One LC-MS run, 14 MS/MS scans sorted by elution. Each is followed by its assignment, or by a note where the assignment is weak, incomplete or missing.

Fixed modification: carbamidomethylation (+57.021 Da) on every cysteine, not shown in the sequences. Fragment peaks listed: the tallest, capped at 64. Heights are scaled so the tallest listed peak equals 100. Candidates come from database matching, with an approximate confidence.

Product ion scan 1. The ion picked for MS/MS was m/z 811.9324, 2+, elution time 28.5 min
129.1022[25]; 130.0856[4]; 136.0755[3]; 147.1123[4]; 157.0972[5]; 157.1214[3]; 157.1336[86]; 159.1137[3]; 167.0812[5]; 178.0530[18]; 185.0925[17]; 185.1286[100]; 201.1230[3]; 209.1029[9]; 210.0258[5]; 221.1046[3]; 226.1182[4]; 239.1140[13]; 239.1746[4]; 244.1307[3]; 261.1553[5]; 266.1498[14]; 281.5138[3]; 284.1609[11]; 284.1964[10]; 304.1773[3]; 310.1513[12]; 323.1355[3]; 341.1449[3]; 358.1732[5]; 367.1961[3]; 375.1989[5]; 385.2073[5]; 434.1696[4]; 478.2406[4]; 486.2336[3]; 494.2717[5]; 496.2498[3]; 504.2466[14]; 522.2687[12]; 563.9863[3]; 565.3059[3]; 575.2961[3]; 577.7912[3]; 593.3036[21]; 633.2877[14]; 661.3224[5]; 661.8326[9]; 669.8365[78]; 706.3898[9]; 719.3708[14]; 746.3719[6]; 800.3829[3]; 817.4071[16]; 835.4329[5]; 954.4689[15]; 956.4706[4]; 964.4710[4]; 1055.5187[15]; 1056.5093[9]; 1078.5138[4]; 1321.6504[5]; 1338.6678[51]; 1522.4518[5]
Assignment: AIVPSVTHAIEENNK at M+1
Assignment confidence: 99%
Lower-ranked matches: -
Peak annotations: y1-H2O 129.10, y1-NH3 130.09, y1 147.11, int PS-CO 157.10, a2 157.13, int PS-H2O 167.08, int PS 185.09, b2 185.13, int VT 201.12, int HA 209.10, int TH-H2O 221.10, int TH 239.11, y2-NH3 244.13, y2 261.16, int VPS-H2O 266.15, int VPS 284.16, b3 284.20, int THA 310.15, y3-NH3 358.17, y3 375.20, int PSVT 385.21, y4-H2O 486.23, y4 504.25, int PSVTH 522.27, y10^2+ 577.79, int PSVTHA 593.30, y5 633.29, y12-NH3^2+ 661.32, y12^2+ 669.84, y13^2+ 719.37, y6 746.37, y7-NH3 800.38, y7 817.41, y8 954.47, y9 1055.52, y12-NH3 1321.65, y12 1338.67

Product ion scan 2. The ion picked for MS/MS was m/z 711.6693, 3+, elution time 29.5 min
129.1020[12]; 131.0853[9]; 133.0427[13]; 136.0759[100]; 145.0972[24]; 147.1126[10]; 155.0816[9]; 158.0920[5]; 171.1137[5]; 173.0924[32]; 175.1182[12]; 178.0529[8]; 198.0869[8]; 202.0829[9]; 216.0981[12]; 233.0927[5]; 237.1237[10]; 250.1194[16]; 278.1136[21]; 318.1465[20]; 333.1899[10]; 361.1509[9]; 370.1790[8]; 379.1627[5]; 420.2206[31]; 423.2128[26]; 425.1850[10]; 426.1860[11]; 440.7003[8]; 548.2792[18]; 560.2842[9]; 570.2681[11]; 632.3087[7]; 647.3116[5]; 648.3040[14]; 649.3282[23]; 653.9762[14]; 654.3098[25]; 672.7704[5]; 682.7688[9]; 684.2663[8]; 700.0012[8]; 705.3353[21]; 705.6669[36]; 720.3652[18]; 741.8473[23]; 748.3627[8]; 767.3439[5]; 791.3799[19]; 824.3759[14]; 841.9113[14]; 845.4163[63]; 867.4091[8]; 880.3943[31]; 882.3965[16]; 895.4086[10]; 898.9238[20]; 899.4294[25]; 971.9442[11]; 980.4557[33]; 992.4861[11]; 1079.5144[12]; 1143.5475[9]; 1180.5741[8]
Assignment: no confident match

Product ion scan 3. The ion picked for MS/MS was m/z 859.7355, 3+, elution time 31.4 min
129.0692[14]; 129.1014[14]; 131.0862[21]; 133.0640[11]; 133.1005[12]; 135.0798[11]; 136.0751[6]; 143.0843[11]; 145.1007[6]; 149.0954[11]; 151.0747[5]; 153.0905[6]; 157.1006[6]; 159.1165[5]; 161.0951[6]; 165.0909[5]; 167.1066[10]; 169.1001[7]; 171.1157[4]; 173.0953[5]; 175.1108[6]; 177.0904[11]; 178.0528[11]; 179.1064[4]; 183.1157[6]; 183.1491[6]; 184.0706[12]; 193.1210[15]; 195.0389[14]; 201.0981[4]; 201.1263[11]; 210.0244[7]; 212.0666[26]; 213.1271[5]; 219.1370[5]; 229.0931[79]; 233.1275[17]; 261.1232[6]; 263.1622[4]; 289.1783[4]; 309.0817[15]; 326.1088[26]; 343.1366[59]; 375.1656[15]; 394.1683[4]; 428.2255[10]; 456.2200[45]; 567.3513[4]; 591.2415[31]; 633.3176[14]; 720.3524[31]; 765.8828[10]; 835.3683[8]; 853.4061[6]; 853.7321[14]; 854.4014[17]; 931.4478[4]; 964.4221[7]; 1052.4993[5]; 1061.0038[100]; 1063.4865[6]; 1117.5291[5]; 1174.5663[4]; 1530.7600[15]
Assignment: NNNLPYNTDPIEKVEDSPNTSSK at M+1
Assignment confidence: 80%
Lower-ranked matches: NNNLPYN[Deamidated]TDPIEKVEDSPNTSSK, 10%
Peak annotations, assuming the first: y1-H2O 129.10, imm. Y 136.08, y3^2+ 161.10, a2 201.10, b2-NH3 212.07, b2 229.09, int PY-CO 233.13, int PY 261.12, b3-NH3 326.11, b3 343.14, int PYN 375.17, a4 428.23, b4 456.22, int PIEKV 567.35, int PYNTD 591.24, y6 633.32, y7 720.35, y14^2+ 765.88, y8 835.37, parent-H2O^3+ 853.41, parent-NH3^3+ 853.73, y9 964.42, y19-NH3^2+ 1052.50, y19^2+ 1061.00, y10 1063.49, y20^2+ 1117.53, y21^2+ 1174.57, y14 1530.76

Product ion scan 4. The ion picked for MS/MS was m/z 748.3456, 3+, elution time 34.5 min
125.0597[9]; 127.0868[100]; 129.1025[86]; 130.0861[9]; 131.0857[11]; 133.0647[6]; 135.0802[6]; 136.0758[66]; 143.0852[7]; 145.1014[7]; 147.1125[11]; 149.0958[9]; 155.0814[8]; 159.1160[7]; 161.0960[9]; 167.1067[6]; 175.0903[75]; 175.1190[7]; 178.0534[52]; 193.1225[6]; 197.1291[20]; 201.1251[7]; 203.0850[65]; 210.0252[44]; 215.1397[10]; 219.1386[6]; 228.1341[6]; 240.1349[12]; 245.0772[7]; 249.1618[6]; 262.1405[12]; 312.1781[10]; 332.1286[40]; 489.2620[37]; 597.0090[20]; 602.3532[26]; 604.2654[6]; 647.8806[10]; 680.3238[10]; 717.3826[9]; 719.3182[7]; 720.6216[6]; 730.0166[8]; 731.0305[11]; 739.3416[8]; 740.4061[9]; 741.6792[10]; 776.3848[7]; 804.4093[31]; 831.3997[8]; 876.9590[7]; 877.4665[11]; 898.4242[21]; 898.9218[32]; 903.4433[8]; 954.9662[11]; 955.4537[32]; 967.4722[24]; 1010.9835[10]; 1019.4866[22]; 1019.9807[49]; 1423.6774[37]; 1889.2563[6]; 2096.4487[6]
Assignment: AMEIDEKPTEEYSDIGGLDK at M+3
Assignment confidence: 90%
Lower-ranked matches: -
Peak annotations: y1-H2O 129.10, y1-NH3 130.09, imm. Y 136.08, y1 147.11, a2 175.09, b2 203.09, int IGG 228.13, int DE 245.08, y2 262.14, b3 332.13, y5 489.26, y6 602.35, y11-H2O^2+ 604.27, y7 717.38, parent-NH3^3+ 741.68, y14^2+ 776.38, y8 804.41, y16^2+ 898.42, y16^2+ M+1 898.92, y17^2+ 954.97, y9 967.47, y18-NH3^2+ 1010.98, y18^2+ 1019.49, y18^2+ M+1 1019.98, y13 1423.68

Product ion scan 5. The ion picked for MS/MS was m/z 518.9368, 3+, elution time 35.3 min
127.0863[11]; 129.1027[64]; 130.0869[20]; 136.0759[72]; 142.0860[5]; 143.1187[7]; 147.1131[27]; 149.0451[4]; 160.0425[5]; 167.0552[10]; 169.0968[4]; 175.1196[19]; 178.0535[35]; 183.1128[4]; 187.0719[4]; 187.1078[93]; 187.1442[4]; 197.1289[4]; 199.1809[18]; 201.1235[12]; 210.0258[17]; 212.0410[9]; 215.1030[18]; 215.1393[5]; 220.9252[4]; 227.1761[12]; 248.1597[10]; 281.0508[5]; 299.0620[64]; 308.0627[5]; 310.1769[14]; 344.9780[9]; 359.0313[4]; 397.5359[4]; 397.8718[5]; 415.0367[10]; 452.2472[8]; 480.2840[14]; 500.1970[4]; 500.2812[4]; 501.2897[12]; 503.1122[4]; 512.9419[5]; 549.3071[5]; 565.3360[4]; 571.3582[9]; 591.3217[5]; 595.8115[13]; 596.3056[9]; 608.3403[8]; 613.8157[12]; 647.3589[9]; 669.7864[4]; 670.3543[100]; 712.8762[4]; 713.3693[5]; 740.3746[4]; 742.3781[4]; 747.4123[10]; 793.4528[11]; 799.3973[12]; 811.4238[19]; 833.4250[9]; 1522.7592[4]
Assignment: DVLREEGFQGLYK at M+1
Assignment confidence: 99%
Lower-ranked matches: -
Peak annotations: y1-H2O 129.10, y1-NH3 130.09, imm. Y 136.08, y1 147.11, int EG 187.07, a2 187.11, b2 215.10, y2 310.18, y4 480.28, y5-NH3 591.32, b5-NH3 596.31, y5 608.34, y10^2+ 613.82, y11^2+ 670.35, b6 742.38, b7 799.40

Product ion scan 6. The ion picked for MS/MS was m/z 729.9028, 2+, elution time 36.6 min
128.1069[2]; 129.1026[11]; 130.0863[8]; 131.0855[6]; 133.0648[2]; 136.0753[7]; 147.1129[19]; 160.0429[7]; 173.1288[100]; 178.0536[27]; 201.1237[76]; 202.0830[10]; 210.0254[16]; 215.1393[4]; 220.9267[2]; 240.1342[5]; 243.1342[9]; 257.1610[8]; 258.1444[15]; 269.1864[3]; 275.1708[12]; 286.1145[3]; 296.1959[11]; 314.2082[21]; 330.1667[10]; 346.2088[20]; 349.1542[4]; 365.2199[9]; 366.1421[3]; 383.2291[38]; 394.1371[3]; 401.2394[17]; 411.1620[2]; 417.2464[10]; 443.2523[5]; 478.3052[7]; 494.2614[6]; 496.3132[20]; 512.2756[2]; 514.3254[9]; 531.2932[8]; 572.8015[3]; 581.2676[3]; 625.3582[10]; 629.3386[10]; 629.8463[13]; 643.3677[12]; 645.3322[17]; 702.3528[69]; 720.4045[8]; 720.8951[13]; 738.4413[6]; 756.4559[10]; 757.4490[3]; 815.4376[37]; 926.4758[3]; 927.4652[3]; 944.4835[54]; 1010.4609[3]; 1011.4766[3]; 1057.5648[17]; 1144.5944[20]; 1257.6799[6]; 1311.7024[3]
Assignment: SILSIEIGNNAAQK at M+1
Assignment confidence: 99%
Lower-ranked matches: -
Peak annotations: y1-H2O 129.10, y1-NH3 130.09, y1 147.11, a2 173.13, b2 201.12, int IE-CO 215.14, int IE 243.13, y2-H2O 257.16, y2-NH3 258.14, y2 275.17, int GNN 286.11, b3-H2O 296.20, b3 314.21, int SIE 330.17, y3 346.21, b4-H2O 383.23, b4 401.24, y4 417.25, int LSIE 443.25, b5-H2O 496.31, b5 514.33, y5 531.29, y11^2+ 572.80, b6-H2O 625.36, y12^2+ 629.34, y12^2+ M+1 629.85, b6 643.37, y6 645.33, y7 702.35, parent-NH3^2+ 720.90, b7-H2O 738.44, b7 756.46, y8 815.44, y9-H2O 926.48, y9 944.48, y10 1057.56, y11 1144.59, y12 1257.68, b13 1311.70

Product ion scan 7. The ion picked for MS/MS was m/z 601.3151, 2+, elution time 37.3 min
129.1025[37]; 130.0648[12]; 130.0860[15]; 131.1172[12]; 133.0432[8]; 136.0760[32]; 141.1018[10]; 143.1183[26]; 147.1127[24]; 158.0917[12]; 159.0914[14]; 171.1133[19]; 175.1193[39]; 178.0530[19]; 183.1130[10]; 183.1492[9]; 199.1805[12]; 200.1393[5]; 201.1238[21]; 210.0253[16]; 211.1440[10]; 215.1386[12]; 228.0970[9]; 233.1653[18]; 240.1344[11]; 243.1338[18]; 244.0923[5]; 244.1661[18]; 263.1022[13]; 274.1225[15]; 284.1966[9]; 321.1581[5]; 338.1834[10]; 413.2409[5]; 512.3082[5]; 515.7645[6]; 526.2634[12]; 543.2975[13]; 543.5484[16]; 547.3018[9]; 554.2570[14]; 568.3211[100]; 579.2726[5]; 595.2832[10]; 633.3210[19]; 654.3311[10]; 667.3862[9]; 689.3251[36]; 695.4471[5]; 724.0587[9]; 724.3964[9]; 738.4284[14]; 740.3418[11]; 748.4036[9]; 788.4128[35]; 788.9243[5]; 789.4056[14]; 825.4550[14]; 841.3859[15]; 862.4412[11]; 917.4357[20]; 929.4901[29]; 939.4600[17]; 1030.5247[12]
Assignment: GILEVYSTYR at M+1
Assignment confidence: 99%
Lower-ranked matches: -
Peak annotations: imm. Y 136.08, a2 143.12, y1-NH3 158.09, b2 171.11, y1 175.12, b3 284.20, y2-NH3 321.16, y2 338.18, b4 413.24, b5 512.31, y8^2+ 515.76, y4 526.26, y5 689.33, y7 917.44, y8 1030.52

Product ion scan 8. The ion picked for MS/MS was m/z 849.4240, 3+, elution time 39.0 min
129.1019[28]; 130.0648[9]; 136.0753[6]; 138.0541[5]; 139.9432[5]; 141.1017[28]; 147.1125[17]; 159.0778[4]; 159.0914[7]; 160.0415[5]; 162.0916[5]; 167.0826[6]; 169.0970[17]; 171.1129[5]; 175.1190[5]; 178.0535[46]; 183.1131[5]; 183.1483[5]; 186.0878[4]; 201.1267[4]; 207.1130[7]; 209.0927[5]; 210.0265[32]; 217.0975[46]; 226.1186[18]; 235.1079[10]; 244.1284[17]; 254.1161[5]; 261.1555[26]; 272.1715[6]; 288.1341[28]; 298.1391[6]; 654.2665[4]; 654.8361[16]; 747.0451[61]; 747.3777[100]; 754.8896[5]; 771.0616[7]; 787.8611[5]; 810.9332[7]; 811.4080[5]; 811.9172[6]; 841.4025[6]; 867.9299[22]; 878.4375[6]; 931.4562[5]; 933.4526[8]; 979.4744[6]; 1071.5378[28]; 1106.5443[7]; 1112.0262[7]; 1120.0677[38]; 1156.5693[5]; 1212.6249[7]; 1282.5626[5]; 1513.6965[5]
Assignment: FSAPPSNAFNVRPVEPAEEMINK at M+2
Assignment confidence: 90%
Lower-ranked matches: -
Peak annotations: y1-H2O 129.10, int AP-CO 141.10, y1 147.11, int SA 159.08, int AP 169.10, int NA 186.09, a2 207.11, b2-H2O 217.10, b2 235.11, y2-NH3 244.13, y2 261.16, b3-H2O 288.13, int EPA 298.14, y20^3+ 747.05, y20^3+ M+1 747.38, y15-NH3^2+ 878.44, y8 931.46, y19^2+ 1071.54, y20^2+ 1120.07

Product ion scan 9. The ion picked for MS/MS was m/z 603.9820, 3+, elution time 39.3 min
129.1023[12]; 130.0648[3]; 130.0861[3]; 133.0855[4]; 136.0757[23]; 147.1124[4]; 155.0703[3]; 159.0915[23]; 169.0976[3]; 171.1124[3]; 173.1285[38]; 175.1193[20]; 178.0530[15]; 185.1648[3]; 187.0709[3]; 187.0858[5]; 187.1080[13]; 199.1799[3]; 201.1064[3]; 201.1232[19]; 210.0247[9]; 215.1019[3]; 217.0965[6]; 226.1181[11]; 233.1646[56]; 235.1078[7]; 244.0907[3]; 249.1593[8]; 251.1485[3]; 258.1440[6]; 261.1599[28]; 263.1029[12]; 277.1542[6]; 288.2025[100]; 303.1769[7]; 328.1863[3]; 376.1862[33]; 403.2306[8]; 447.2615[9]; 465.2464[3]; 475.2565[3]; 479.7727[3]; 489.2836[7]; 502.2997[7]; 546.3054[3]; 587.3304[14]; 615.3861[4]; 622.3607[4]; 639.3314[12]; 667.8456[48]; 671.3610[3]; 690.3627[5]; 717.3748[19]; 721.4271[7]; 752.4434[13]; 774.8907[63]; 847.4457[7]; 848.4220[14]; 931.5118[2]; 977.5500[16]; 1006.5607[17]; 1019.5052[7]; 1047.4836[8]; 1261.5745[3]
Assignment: IFDVGGENPQHLVDLR at M+1
Assignment confidence: 99%
Lower-ranked matches: -
Peak annotations: y1 175.12, int GE 187.07, int DV-CO 187.11, int DV 215.10, int PQ 226.12, a2 233.16, int FD-CO 235.11, int HL 251.15, b2 261.16, int FD 263.10, y2 288.20, int LVD 328.19, b3 376.19, y3 403.23, a4 447.26, int HLVD 465.25, b4 475.26, y8^2+ 489.28, y4 502.30, y9^2+ 546.31, y5 615.39, y11^2+ 639.33, y12^2+ 667.85, int PQHLVD 690.36, y13^2+ 717.37, y6 752.44, y14^2+ 774.89, y15^2+ 848.42, y8 977.55

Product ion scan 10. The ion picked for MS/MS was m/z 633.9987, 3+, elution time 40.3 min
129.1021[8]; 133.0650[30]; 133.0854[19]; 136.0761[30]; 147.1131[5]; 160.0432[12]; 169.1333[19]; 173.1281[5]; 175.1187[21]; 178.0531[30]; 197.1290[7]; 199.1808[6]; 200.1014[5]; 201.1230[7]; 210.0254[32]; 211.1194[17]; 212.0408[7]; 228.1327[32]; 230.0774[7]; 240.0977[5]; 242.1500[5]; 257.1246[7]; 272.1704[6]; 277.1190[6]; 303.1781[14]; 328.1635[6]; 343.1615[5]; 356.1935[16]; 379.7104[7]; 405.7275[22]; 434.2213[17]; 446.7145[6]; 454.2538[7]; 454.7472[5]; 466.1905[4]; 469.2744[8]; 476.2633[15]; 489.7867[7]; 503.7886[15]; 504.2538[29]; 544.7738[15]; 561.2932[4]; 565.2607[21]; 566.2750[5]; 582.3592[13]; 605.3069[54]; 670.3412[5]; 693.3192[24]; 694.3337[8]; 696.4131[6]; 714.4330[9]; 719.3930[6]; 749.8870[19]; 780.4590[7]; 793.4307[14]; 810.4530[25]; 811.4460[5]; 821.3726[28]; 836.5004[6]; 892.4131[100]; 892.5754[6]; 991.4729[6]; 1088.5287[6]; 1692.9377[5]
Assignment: VQQLLNNPVAQQMMQR at M+2
Assignment confidence: 99%
Lower-ranked matches: -
Peak annotations: int PV-CO 169.13, y1 175.12, int PV 197.13, int AQ 200.10, b2 228.13, int QL 242.15, int QQ 257.12, y2 303.18, int AQQ 328.16, b3 356.19, y3 434.22, y7^2+ 446.71, b4 469.27, y9^2+ 544.77, y4 565.26, b5 582.36, y5 693.32, b6 696.41, b7-NH3 793.43, b7 810.45, y6 821.37, y7 892.41, y8 991.47, y9 1088.53

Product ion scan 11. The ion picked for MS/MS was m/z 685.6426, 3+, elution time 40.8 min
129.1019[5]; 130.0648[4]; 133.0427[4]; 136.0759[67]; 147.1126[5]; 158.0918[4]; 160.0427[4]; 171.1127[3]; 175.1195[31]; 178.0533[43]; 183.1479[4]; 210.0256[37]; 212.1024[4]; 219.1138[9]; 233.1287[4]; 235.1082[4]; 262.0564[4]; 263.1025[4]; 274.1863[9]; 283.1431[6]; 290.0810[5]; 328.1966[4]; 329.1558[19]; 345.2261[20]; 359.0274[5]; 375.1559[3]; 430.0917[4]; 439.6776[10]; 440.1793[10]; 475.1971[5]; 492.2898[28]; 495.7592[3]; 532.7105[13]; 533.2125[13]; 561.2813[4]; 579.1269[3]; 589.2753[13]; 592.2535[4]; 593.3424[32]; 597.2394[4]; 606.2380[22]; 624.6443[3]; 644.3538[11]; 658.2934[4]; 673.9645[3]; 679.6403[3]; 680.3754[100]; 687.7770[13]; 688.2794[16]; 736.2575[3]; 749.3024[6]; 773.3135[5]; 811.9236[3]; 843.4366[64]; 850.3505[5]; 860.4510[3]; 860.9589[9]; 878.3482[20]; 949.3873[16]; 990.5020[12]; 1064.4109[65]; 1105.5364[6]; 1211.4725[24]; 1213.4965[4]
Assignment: DGRPYCEADFYSTFAVR at M+1
Assignment confidence: 99%
Lower-ranked matches: -
Peak annotations: imm. C(cam) 133.04, imm. Y 136.08, y1-NH3 158.09, int AV 171.11, y1 175.12, int FA 219.11, int DF-CO 235.11, int DF 263.10, y2 274.19, int CE 290.08, y3-NH3 328.20, b3 329.16, y3 345.23, b6^2+ 375.16, b7^2+ 439.68, b7^2+ M+1 440.18, b8^2+ 475.20, y4 492.29, y8^2+ 495.76, b9^2+ 532.71, b9^2+ M+1 533.21, a5 561.28, b5 589.28, y5 593.34, b10-H2O^2+ 597.24, b10^2+ 606.24, parent-NH3^3+ 679.64, y6 680.38, b11^2+ 687.78, b11^2+ M+1 688.28, int PYCEAD 736.26, b6 749.30, y7 843.44, a7 850.35, b7 878.35, b8 949.39, y8 990.50, b9 1064.41, y9 1105.54, b10 1211.47

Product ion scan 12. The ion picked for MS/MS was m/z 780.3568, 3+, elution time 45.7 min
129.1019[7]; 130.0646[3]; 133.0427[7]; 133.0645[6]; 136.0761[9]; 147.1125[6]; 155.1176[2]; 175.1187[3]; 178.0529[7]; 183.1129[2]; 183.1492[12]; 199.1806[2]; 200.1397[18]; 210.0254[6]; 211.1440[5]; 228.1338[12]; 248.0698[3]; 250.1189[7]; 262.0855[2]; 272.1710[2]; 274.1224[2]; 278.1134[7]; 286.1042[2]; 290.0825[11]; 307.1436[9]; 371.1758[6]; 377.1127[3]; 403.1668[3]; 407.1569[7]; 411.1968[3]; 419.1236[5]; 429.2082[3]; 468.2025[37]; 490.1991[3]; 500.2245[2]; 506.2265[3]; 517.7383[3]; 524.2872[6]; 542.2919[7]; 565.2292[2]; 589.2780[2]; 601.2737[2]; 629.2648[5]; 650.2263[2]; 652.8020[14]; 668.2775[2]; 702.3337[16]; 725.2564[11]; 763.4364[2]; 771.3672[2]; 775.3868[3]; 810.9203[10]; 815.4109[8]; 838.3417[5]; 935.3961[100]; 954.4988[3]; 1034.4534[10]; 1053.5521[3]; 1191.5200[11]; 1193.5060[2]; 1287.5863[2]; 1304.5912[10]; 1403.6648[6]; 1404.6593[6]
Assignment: NINSLCISCELVPLCEECK at M+1
Assignment confidence: 99%
Lower-ranked matches: -
Peak annotations: y1-H2O 129.10, imm. C(cam) 133.04, y1 147.11, int PL-CO 183.15, a2 200.14, int PL 211.14, b2 228.13, int SC 248.07, int CE-CO 262.09, int LC 274.12, int CE 290.08, y2 307.14, int PLC 371.18, int SCE 377.11, int CEL 403.17, b4-H2O 411.20, int CEE 419.12, b4 429.21, y7^2+ 468.20, int ISCE 490.20, y8^2+ 517.74, b5-H2O 524.29, b5 542.29, y4 565.23, y5 725.26, b7 815.41, y6 838.34, y7 935.40, y8 1034.45, b10 1191.52, b11-NH3 1287.59, b11 1304.59, b12 1403.66, b12 M+1 1404.66

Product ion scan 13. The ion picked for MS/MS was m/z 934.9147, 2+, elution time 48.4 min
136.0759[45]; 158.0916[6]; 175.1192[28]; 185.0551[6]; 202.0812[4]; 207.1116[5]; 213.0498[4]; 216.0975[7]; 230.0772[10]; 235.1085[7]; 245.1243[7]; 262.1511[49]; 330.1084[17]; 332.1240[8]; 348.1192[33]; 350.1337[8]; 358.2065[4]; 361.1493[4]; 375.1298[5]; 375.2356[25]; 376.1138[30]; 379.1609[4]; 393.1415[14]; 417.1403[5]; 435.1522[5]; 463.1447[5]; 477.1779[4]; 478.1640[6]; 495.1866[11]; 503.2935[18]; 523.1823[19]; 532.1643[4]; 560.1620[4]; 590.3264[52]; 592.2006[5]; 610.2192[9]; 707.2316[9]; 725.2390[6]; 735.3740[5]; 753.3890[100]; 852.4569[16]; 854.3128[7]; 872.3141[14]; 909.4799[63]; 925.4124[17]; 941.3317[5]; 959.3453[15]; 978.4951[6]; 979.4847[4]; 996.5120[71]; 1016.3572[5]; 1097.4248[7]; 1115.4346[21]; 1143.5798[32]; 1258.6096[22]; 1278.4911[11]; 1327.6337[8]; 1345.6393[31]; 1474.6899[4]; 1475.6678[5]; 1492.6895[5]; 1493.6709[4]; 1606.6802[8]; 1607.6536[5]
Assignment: EIHPIYFMEEDSDSR at M+1
Assignment confidence: 25%
Lower-ranked matches: -
Peak annotations: imm. Y 136.08, y1-NH3 158.09, y1 175.12, y2-NH3 245.12, y2 262.15, b5 590.33, b6-H2O 735.37, b6 753.39, parent-H2O^2+ 925.41, y9-H2O 1097.42, y9 1115.43, y10 1278.49, b13 1606.68, y13-H2O 1607.65

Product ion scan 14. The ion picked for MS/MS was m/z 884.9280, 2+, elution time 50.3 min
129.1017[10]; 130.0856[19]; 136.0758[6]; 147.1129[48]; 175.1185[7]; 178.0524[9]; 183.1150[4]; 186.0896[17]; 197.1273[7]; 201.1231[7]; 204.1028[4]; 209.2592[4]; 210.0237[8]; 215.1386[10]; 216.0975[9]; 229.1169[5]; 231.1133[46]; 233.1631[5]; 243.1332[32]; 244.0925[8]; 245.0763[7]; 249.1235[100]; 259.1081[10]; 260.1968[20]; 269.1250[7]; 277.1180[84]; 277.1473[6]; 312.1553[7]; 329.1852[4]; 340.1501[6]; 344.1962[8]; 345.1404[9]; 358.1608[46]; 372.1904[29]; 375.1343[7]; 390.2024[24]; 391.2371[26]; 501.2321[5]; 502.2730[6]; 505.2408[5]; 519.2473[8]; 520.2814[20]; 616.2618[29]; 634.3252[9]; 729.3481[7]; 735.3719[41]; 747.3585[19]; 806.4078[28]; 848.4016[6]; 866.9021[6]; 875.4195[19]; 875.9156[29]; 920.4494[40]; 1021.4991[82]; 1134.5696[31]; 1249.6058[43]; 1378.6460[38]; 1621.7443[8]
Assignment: EFLEDLTNATNEMIK at M+1
Assignment confidence: 99%
Lower-ranked matches: -
Peak annotations: y1-H2O 129.10, y1-NH3 130.09, y1 147.11, int LT-H2O 197.13, int DL-CO 201.12, int LT 215.14, int TN 216.10, int DL 229.12, int LE 243.13, int NE 244.09, int ED 245.08, a2 249.12, b2-H2O 259.11, y2 260.20, b2 277.12, int LED-H2O 340.15, int TNE 345.14, int LED 358.16, b3-H2O 372.19, int NEM 375.13, b3 390.20, y3 391.24, b4-H2O 501.23, y4-H2O 502.27, b4 519.25, y4 520.28, b5-H2O 616.26, y5 634.33, b6-H2O 729.35, y6 735.37, b6 747.36, y7 806.41, b7 848.40, parent-H2O^2+ 875.42, parent-NH3^2+ 875.92, y8 920.45, y9 1021.50, y11 1249.61, y12 1378.65, b14 1621.74

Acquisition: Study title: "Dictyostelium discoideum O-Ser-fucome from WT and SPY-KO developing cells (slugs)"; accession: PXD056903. The origin of the sample is Dictyostelium discoideum. O-fucosylated proteins of Dictyostelium discoideum slugs were captured by immunoprecipitation with anti-O-Ser-fucose antibodies. Wild-type AX3 was compared with a spy knockout lacking the O-fucosyltransferase, using three biological replicates with three technical replicates each. The protein sample was treated with trypsin for digestion. Instrument: Q Exactive Plus; fragmentation: HCD.